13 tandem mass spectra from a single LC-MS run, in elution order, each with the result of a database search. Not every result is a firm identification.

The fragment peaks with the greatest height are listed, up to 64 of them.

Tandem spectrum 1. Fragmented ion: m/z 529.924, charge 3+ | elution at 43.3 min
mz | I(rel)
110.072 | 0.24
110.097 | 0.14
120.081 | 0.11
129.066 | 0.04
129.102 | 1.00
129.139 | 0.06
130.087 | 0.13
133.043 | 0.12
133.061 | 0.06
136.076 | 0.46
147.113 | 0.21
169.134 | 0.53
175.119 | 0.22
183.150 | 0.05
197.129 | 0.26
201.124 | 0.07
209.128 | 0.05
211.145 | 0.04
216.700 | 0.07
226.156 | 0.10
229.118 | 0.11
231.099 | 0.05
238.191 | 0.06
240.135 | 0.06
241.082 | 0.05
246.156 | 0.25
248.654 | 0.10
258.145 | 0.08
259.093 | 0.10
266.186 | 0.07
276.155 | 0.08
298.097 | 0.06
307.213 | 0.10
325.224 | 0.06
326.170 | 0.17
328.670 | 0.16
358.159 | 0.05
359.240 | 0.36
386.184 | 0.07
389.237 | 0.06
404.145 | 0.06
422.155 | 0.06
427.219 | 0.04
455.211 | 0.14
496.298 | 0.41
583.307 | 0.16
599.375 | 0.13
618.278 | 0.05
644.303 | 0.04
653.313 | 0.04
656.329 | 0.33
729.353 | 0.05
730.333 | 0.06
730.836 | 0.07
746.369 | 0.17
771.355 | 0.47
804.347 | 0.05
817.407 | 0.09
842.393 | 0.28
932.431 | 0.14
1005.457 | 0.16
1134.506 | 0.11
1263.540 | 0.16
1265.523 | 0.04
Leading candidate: KPVEEYAN(deam)C(cam)HLAR
Confidence: confident
Peak labels: y1 = 175.119; y2 = 246.156; y3 = 359.240; y4 = 496.298; y4^2 = 248.654; y5 = 656.329; y5^2 = 328.670; y6 = 771.355; y6^2 = 386.184; y7 = 842.393; y8 = 1005.457; y9 = 1134.506; y10 = 1263.540; y12^2 = 730.333; b2 = 226.156; b3 = 325.224; b5 = 583.307; b6 = 746.369; b7 = 817.407; b8 = 932.431; b2-NH3 = 209.128; b3-H2O = 307.213; b6-NH3 = 729.353; int PV-CO = 169.134; int PV = 197.129; int VE-CO = 201.124; int VE = 229.118; int EE-CO = 231.099; int EE-H2O = 241.082; int EE = 259.093; int C(cam)H = 298.097; int PVE = 326.170; int VEE = 358.159; int EEY-H2O = 404.145; int EEY = 422.155; int PVEE = 455.211; int PVEEY = 618.278; imm. H = 110.072; imm. C(cam) = 133.043; imm. Y = 136.076; y12^2 13C = 730.836

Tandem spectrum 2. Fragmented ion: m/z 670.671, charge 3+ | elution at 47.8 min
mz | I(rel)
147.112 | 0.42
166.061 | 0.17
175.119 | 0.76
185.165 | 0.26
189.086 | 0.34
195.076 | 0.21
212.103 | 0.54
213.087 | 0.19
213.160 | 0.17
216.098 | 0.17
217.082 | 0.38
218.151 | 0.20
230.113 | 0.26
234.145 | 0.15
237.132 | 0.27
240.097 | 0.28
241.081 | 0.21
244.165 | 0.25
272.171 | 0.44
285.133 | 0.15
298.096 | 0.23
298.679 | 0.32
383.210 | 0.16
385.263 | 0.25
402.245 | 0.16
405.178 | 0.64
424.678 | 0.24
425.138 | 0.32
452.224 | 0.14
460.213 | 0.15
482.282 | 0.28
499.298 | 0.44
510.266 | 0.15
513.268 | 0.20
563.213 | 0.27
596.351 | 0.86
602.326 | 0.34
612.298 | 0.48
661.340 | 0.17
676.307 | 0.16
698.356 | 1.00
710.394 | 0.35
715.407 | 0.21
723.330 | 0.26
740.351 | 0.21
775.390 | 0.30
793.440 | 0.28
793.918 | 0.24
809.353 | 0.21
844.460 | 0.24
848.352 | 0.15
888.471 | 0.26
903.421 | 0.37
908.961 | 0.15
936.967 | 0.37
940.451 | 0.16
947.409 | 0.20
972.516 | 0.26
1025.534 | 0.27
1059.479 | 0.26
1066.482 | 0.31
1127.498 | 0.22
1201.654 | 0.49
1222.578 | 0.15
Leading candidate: HGDDLRN(deam)TKQEIAEINR
Confidence: likely
Other possibilities: HGDDLR(cit)NTKQEIAEINR (unlikely)
The fragments leave the site open.
Peak labels, assuming the first: y1 = 175.119; y3 = 402.245; y5 = 602.326; y6 = 715.407; y7 = 844.460; y8 = 972.516; y10 = 1201.654; y13^2 = 793.440; y16^2 = 936.967; b4 = 425.138; b7 = 809.353; b7^2 = 405.178; b13^2 = 740.351; y4-H2O = 513.268; b6-H2O = 676.307

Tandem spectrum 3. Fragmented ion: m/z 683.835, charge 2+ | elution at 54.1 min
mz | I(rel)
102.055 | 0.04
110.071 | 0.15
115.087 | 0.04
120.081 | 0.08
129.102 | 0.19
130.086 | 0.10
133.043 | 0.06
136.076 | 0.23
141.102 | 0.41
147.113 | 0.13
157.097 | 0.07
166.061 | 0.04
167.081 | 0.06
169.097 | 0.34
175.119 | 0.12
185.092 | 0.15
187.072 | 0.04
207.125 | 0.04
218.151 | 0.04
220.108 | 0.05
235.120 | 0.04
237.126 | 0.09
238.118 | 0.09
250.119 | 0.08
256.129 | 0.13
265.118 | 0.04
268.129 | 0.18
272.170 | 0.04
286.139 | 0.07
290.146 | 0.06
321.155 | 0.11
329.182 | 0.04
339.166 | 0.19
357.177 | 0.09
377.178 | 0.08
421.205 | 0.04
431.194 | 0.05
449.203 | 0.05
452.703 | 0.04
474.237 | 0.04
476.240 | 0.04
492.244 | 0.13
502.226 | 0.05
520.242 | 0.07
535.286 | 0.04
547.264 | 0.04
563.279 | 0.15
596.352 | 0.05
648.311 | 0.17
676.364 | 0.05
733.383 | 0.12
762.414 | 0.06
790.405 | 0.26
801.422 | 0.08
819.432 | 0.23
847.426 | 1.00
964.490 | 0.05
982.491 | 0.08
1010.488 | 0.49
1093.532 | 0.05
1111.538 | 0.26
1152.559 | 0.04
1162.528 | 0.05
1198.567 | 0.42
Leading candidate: APSTYGGGLSVSS(fo)R
Confidence: probable
Other possibilities: APSTYGGGLSVS(fo)SR (unlikely)
The fragments leave the site open.
Peak labels, assuming the first: y1 = 175.119; y2 = 290.146; y3 = 377.178; y5 = 563.279; y6 = 676.364; y7 = 733.383; y8 = 790.405; y9 = 847.426; y10 = 1010.488; y11 = 1111.538; y12 = 1198.567; y13^2 = 648.311; b2 = 169.097; b3 = 256.129; b4 = 357.177; b5 = 520.242; y11-H2O = 1093.532; y11-H2O^2 = 547.264; b3-H2O = 238.118; b4-H2O = 339.166; b5-H2O = 502.226; a2 = 141.102; a4 = 329.182; a5 = 492.244; int PS-CO = 157.097; int PS-H2O = 167.081; int PS = 185.092; int TY = 265.118; int PST-H2O = 268.129; int PST = 286.139; int PSTY = 449.203; imm. Y = 136.076

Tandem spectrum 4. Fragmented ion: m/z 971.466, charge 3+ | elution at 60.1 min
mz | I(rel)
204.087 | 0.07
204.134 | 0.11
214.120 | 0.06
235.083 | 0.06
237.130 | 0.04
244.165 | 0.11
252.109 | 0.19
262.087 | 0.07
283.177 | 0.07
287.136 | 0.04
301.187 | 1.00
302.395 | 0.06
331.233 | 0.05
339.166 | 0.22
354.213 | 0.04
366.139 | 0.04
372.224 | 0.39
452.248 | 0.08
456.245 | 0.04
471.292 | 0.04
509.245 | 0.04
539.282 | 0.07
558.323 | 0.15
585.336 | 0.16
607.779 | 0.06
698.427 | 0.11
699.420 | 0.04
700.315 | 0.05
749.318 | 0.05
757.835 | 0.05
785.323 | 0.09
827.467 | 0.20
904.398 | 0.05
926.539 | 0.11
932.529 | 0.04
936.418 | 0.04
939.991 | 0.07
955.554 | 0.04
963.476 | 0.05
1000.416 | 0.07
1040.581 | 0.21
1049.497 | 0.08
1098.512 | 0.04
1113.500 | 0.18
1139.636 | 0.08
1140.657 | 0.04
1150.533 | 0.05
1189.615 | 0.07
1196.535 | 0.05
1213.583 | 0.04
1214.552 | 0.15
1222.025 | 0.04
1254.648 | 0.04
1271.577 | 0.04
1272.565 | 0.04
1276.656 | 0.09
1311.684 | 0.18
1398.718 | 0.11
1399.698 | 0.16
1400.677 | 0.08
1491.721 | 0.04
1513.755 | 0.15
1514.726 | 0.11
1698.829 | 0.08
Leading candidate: NHKEEM(ox)SQLTGQN(deam)SGDVNVEINVAPGK
Confidence: possible
Other possibilities: NHKEEM(ox)SQLTGQNSGDVNVEINVAPGK isolated at M+1 (possible)
Either deamidation, or the instrument picked a heavier isotope.
Peak labels, assuming the first: y2 = 204.134; y3 = 301.187; y4 = 372.224; y5 = 471.292; y6 = 585.336; y7 = 698.427; y8 = 827.467; y9 = 926.539; y10 = 1040.581; y11 = 1139.636; y12 = 1254.648; y13 = 1311.684; y14 = 1398.718; y15 = 1513.755; y17 = 1698.829; b2 = 252.109; b4 = 509.245; b6 = 785.323; b8 = 1000.416; b9 = 1113.500; b10 = 1214.552; b10^2 = 607.779; b11 = 1271.577; b12^2 = 700.315; b13^2 = 757.835; y3-H2O = 283.177; y4-H2O = 354.213; b2-NH3 = 235.083; b8-CH4SO = 936.418; b9-CH4SO = 1049.497; b10-H2O = 1196.535; b13-NH3^2 = 749.318; int VN = 214.120; int TGQ = 287.136; int NVEI = 456.245

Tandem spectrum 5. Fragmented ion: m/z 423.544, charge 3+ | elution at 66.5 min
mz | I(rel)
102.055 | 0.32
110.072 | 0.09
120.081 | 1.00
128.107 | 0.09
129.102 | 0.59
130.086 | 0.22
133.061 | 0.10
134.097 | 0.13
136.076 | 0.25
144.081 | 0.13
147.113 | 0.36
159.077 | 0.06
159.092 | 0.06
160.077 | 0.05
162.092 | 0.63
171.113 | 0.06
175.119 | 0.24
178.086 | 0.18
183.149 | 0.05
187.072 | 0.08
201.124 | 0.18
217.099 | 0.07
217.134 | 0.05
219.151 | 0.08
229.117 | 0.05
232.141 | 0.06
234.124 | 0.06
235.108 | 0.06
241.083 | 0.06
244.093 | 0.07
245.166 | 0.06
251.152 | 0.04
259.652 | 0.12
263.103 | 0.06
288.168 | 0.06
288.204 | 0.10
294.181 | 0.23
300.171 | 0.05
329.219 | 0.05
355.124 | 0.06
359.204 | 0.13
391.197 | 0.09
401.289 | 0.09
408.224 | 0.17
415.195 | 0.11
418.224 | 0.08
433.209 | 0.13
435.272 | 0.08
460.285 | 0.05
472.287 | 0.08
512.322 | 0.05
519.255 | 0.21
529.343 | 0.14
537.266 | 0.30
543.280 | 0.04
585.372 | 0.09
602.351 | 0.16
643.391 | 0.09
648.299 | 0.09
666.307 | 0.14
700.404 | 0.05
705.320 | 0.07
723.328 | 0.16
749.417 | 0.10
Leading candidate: (ac)-FKDLGEENFK
Confidence: probable
Peak labels: y1 = 147.113; y2 = 294.181; y3 = 408.224; y4 = 537.266; y5 = 666.307; y6 = 723.328; b3 = 433.209; y1-H2O = 129.102; y1-NH3 = 130.086; y3-NH3 = 391.197; y4-H2O = 519.255; y5-H2O = 648.299; y6-H2O = 705.320; b2-H2O = 300.171; b3-H2O = 415.195; a1 = 162.092; int GE-CO = 159.077; int LG = 171.113; int GE = 187.072; int DL-CO = 201.124; int DL = 229.117; int EN = 244.093; imm. E = 102.055; imm. F = 120.081

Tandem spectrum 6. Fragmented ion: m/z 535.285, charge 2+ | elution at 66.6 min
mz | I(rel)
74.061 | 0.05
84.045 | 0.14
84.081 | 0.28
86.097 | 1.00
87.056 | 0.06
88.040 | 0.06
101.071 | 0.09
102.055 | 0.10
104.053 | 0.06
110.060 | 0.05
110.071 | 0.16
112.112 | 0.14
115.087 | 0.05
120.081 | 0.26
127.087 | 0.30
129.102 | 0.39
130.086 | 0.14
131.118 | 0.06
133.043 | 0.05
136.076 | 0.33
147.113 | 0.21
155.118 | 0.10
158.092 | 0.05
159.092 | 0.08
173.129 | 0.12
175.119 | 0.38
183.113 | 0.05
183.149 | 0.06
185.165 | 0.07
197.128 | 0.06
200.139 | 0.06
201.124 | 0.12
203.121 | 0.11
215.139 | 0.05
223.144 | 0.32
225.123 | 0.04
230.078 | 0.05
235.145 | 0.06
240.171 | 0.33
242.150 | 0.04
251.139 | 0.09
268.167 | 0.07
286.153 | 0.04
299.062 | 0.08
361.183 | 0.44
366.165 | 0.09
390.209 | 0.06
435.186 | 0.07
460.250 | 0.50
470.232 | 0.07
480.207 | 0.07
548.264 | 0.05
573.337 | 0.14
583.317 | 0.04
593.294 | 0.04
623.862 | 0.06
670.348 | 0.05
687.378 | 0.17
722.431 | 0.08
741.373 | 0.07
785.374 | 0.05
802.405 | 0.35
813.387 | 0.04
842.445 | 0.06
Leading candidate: (+26)-QLDNIVGER
Confidence: possible
Peak labels: y1 = 175.119; y3 = 361.183; y4 = 460.250; y5 = 573.337; y6 = 687.378; y7 = 802.405; b2 = 268.167; y1-NH3 = 158.092; y2-H2O = 286.153; y6-NH3 = 670.348; y7-NH3 = 785.374; b2-NH3 = 251.139; b3-NH3 = 366.165; b4-NH3 = 480.207; b5-NH3 = 593.294; a1 = 127.087; a2 = 240.171; int DN = 230.078; imm. E-H2O = 84.045; imm. L/I = 86.097; imm. N = 87.056; imm. D = 88.040; imm. Q = 101.071; imm. E = 102.055

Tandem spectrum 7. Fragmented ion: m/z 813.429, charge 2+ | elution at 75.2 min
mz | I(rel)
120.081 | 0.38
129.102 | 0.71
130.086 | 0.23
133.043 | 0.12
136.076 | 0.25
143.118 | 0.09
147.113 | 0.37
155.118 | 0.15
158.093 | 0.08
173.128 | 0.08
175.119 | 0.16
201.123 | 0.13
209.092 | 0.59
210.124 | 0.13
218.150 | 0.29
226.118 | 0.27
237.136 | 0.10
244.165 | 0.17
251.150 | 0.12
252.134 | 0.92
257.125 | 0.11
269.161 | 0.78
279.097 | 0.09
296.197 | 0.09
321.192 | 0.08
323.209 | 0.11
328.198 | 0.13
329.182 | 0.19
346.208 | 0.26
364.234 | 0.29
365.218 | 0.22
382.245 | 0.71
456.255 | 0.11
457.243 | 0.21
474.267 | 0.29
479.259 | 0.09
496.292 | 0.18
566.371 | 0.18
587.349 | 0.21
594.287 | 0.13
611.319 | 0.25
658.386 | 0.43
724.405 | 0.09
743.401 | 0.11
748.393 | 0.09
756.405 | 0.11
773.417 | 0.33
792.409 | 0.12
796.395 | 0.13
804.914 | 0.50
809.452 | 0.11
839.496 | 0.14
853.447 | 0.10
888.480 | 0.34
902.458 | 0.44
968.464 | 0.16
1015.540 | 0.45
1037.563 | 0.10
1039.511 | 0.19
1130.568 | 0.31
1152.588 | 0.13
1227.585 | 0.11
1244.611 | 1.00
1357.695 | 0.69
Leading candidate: (+26)-NKLNDLEDALQQAK
Confidence: probable
Peak labels: y1 = 147.113; y2 = 218.150; y3 = 346.208; y4 = 474.267; y5 = 587.349; y6 = 658.386; y7 = 773.417; y8 = 902.458; y9 = 1015.540; y10 = 1130.568; y11 = 1244.611; y12 = 1357.695; y13^2 = 743.401; b2 = 269.161; b3 = 382.245; b4 = 496.292; b5 = 611.319; b6 = 724.405; b7 = 853.447; b8 = 968.464; b9 = 1039.511; b10 = 1152.588; y1-H2O = 129.102; y1-NH3 = 130.086; y2-NH3 = 201.123; y3-H2O = 328.198; y3-NH3 = 329.182; y4-H2O = 456.255; y4-NH3 = 457.243; y11-NH3 = 1227.585; b2-H2O = 251.150; b2-NH3 = 252.134; b3-H2O = 364.234; b3-NH3 = 365.218; b4-NH3 = 479.259; b5-NH3 = 594.287; precursor-NH3^2 = 804.914; int QQ = 257.125

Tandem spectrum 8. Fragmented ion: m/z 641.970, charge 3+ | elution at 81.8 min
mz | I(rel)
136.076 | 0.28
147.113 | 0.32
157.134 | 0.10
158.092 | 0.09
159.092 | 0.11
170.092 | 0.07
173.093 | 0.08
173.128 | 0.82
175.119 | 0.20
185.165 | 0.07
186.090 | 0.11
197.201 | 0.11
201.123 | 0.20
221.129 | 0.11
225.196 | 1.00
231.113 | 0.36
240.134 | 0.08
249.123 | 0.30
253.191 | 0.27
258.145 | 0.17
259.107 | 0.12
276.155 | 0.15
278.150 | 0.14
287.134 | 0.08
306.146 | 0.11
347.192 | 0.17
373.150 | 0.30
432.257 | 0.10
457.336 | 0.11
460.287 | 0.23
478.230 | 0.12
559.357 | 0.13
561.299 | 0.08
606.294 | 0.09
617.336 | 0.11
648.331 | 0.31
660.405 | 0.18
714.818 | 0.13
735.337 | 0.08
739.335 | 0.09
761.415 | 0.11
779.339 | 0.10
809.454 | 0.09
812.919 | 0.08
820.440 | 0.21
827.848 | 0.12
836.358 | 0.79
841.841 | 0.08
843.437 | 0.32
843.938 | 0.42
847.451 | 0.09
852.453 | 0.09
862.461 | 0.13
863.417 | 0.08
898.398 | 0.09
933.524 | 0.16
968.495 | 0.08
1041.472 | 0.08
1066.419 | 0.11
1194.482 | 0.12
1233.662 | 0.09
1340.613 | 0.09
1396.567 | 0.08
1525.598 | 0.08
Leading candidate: (+26)-ILNEMRDQYEQMAEK
Confidence: likely
Peak labels: y1 = 147.113; y2 = 276.155; y3 = 347.192; y4 = 478.230; y5 = 606.294; y6 = 735.337; y7 = 898.398; y11^2 = 714.818; y12^2 = 779.339; y13^2 = 836.358; b2 = 253.191; y2-H2O = 258.145; y13-NH3^2 = 827.848; a2 = 225.196; imm. Y = 136.076

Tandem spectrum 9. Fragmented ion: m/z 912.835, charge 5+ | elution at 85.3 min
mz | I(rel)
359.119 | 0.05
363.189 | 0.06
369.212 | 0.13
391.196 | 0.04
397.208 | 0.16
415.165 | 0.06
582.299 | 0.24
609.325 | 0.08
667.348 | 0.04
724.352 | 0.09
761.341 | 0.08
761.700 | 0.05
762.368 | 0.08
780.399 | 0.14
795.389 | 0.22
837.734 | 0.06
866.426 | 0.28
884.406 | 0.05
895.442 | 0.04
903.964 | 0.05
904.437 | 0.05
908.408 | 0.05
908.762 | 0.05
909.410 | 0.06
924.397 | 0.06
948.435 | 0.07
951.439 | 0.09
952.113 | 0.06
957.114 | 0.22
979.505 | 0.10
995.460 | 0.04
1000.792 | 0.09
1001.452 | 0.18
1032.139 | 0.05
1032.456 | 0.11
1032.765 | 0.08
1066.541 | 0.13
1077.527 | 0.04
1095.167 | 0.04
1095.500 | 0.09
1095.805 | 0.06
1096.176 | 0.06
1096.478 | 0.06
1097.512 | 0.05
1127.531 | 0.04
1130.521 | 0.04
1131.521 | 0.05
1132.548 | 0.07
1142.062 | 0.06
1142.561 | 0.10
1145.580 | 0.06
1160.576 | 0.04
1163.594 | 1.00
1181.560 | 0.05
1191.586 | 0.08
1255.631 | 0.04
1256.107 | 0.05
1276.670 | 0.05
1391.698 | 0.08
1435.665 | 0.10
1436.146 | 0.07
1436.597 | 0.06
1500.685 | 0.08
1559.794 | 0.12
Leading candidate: none found

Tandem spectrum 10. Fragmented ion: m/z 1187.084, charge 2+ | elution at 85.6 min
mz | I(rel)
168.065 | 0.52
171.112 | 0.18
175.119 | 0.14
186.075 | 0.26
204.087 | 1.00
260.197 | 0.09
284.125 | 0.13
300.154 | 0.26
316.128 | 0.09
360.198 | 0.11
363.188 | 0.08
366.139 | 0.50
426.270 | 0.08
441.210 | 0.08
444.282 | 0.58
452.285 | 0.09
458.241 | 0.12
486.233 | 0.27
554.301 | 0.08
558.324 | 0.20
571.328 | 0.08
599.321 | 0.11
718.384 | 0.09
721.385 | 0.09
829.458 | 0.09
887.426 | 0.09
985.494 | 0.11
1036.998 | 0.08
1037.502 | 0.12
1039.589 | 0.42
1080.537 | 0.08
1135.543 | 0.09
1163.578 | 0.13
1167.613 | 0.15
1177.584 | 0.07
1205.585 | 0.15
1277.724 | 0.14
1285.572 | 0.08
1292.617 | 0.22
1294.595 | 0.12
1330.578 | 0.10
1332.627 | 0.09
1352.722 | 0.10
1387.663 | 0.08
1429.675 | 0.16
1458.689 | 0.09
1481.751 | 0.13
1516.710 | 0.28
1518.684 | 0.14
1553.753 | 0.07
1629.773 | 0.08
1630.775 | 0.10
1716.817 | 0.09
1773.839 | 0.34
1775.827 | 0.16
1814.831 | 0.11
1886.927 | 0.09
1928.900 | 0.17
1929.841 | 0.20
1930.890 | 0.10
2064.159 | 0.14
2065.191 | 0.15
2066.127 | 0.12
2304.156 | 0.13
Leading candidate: GLEWIGSIYHSGSTYYNPSLK isolated at M+1
Confidence: confident
Peak labels: y2 = 260.197; y4 = 444.282; y5 = 558.324; y6 = 721.385; y8 = 985.494; y13 = 1516.710; y14 = 1629.773; y15 = 1716.817; y16 = 1773.839; y16^2 = 887.426; y17 = 1886.927; y18^2 = 1036.998; b2 = 171.112; b3 = 300.154; b4 = 486.233; b5 = 599.321; b13 = 1387.663; b16 = 1814.831; y4-H2O = 426.270; a4 = 458.241; precursor-H2O^2 = 1177.584; y18^2 13C = 1037.502; y14 13C = 1630.775

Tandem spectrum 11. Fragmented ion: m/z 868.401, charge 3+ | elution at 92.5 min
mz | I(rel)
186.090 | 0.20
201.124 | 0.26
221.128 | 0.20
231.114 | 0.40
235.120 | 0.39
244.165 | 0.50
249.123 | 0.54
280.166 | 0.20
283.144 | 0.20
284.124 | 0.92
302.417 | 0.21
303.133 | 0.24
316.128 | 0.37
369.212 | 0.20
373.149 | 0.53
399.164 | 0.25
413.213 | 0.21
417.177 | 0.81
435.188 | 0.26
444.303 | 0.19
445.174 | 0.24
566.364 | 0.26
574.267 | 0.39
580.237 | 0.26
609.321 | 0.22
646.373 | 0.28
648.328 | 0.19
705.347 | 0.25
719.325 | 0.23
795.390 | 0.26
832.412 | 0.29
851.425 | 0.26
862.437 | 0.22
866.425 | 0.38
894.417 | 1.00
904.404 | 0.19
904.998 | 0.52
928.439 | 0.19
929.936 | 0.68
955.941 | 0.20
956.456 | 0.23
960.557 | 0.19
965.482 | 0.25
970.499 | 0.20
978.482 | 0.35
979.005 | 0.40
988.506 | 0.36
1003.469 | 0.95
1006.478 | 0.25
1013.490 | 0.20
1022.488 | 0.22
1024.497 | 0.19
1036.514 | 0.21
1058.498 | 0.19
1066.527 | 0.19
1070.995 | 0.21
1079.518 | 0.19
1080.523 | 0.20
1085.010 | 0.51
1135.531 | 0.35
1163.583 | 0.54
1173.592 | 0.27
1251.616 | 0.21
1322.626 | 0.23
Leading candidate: (ac)-GSFTYFAPSNEAWDNLDSDIRR
Confidence: unlikely
Peak labels: y3 = 444.303; y4^2 = 280.166; y5 = 646.373; y8 = 988.506; y15^2 = 894.417; y16^2 = 929.936; y17^2 = 1003.469; y18^2 = 1085.010; y19^2 = 1135.531; b4 = 435.188; y8-H2O = 970.499; b3-H2O = 316.128; b4-H2O = 417.177; b5-H2O = 580.237; int AWD = 373.149

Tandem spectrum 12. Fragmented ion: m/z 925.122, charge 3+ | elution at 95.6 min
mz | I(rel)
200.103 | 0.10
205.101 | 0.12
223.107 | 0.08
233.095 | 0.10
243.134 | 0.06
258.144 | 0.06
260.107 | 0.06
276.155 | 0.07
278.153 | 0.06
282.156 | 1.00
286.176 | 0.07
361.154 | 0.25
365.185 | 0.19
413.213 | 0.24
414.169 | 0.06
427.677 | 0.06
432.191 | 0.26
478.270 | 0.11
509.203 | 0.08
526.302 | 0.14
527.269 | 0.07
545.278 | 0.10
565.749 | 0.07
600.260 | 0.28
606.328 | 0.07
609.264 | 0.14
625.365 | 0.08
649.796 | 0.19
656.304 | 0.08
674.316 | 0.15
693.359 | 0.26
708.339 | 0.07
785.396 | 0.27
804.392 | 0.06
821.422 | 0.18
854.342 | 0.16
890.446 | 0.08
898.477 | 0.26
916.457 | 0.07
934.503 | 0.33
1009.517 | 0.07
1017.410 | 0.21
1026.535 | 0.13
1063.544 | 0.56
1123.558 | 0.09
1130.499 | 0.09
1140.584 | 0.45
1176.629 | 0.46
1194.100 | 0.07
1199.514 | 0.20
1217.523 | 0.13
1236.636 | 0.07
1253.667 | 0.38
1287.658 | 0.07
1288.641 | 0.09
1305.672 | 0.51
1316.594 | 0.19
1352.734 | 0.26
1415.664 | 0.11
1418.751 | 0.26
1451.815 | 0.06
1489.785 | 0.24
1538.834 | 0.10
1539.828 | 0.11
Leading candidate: none found

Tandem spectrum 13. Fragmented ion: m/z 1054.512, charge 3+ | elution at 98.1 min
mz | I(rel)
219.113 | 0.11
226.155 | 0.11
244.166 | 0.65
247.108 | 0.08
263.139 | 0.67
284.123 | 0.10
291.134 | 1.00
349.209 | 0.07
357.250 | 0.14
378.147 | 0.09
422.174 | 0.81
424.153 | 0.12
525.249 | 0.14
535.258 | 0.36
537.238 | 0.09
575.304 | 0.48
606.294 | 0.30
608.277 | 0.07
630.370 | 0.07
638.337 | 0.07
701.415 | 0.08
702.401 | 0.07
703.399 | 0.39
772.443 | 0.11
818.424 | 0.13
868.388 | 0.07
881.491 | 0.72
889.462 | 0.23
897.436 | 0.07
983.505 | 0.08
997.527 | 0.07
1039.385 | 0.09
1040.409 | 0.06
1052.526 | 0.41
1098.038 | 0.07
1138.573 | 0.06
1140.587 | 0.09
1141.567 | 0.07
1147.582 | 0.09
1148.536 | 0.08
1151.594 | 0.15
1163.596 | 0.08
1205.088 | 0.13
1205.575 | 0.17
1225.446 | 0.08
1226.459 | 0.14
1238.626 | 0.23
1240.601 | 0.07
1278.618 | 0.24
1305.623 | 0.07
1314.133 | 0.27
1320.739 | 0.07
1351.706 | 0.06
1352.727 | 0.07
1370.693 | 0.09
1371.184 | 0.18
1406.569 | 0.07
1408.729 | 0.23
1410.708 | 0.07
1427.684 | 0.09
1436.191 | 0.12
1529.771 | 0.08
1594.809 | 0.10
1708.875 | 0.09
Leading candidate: (+26)-TYMLAFDVNDEKNWGLSVYADKPETTK
Confidence: probable
Peak labels: y3 = 349.209; y5 = 575.304; y6 = 703.399; y7 = 818.424; y8 = 889.462; y9 = 1052.526; y10 = 1151.594; y11 = 1238.626; y12 = 1351.706; y13 = 1408.729; y14 = 1594.809; y17^2 = 983.505; y19^2 = 1098.038; y21^2 = 1205.088; y22^2 = 1278.618; y23^2 = 1314.133; y25^2 = 1436.191; b2 = 291.134; b3 = 422.174; b4 = 535.258; b5 = 606.294; b7 = 868.388; y20-H2O^2 = 1138.573; y23-NH3^2 = 1305.623; y25-NH3^2 = 1427.684; a2 = 263.139; int AF = 219.113; int KP = 226.155

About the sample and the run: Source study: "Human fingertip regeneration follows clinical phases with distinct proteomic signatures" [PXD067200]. Taxon: Homo sapiens. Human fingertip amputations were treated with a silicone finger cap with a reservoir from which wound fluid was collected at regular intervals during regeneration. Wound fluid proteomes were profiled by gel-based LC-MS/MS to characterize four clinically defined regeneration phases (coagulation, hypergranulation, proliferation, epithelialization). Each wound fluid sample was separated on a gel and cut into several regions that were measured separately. Digested with trypsin. Mass spectrometer: Q Exactive HF.